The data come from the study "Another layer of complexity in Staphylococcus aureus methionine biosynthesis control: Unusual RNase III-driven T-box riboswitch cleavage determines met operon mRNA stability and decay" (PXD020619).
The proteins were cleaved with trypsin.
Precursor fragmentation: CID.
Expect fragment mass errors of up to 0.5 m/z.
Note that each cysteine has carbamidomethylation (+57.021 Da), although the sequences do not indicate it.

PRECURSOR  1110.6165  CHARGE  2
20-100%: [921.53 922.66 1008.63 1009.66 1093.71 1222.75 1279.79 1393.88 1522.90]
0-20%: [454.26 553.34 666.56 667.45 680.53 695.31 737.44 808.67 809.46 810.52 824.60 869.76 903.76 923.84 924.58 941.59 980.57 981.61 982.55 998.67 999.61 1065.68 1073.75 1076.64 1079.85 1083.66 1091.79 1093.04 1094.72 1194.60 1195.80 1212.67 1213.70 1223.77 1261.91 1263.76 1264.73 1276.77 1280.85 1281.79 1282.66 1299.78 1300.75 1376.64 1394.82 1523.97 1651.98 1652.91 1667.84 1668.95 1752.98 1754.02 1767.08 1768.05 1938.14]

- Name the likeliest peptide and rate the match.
  ALGLITEENGITSPSAIVGLEK(+8) (99%)

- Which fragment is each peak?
  454.26,y4+
553.34,y5+
666.56,y6+
737.44,y7+
824.60,y8+
921.53,y9+
1008.63,y10+
1222.75,y12+
1279.79,y13+
1393.88,y14+
1522.90,y15+
1651.98,y16+
1752.98,y17+
941.59,b9+
998.67,b10+
1212.67,b12+
1299.78,b13+
1667.84,b17+
1767.08,b18+
903.76,y9-H2O+
1091.79,y11-H2O+
1261.91,y13-H2O+
680.53,b7-H2O+
809.46,b8-H2O+
924.58,b9-NH3+
980.57,b10-H2O+
981.61,b10-NH3+
1093.71,b11-H2O+
1194.60,b12-H2O+
1281.79,b13-H2O+
1282.66,b13-NH3+
1083.66,a11+
810.52,b8-H2O+ isotope
922.66,y9+ isotope
982.55,b10-NH3+ isotope
999.61,b10+ isotope
1009.66,y10+ isotope
1213.70,b12+ isotope
1223.77,y12+ isotope
1280.85,y13+ isotope
1300.75,b13+ isotope
1394.82,y14+ isotope
1523.97,y15+ isotope
1652.91,y16+ isotope
1668.95,b17+ isotope
1754.02,y17+ isotope
1768.05,b18+ isotope

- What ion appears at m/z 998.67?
  The ion b10+ gives the peak at m/z 998.67; it corresponds to the first 10 residues (ALGLITEENG), charge 1+.